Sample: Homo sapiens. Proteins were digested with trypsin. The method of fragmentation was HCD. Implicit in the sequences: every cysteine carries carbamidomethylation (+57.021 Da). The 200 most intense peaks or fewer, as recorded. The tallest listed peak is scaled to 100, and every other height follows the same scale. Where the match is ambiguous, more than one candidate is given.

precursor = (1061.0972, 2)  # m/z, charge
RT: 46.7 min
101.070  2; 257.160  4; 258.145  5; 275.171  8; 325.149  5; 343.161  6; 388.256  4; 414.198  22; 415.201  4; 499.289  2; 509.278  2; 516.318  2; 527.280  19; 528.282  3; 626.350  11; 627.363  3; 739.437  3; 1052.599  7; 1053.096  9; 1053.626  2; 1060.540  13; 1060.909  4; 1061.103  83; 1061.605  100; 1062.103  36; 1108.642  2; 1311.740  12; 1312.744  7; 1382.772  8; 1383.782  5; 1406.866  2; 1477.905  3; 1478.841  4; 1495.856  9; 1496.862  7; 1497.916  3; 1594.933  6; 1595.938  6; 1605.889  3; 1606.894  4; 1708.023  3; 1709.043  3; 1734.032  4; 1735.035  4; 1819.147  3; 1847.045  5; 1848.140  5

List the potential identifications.
- [+42.0106]-ATQALVLAPTRELAQQIQK - high

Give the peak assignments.
101.070 imm. Q
257.160 y2-H2O+
258.145 y2-NH3+
275.171 y2+
325.149 b3-H2O+
343.161 b3+
388.256 y3+
414.198 b4+
415.201 b4+ iso1
499.289 y4-NH3+
509.278 b5-H2O+
516.318 y4+
527.280 b5+
528.282 b5+ iso1
626.350 b6+
739.437 b7+
1052.599 parent-NH3++
1053.096 parent-NH3++ iso1
1061.103 parent++
1061.605 parent++ iso1
1062.103 parent++ iso2
1311.740 y11+
1312.744 y11+ iso1
1382.772 y12+
1383.782 y12+ iso1
1478.841 y13-NH3+
1495.856 y13+
1496.862 y13+ iso1
1594.933 y14+
1595.938 y14+ iso1
1605.889 b15+
1606.894 b15+ iso1
1708.023 y15+
1847.045 b17+

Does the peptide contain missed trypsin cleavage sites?
Yes, 1: after R11.

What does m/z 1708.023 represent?
You are looking at y15+ at m/z 1708.023, which corresponds to the last 15 residues (LVLAPTRELAQQIQK), charge 1+.

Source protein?
Eukaryotic initiation factor 4A-I (EIF4A1, P60842), residues 100 to 118.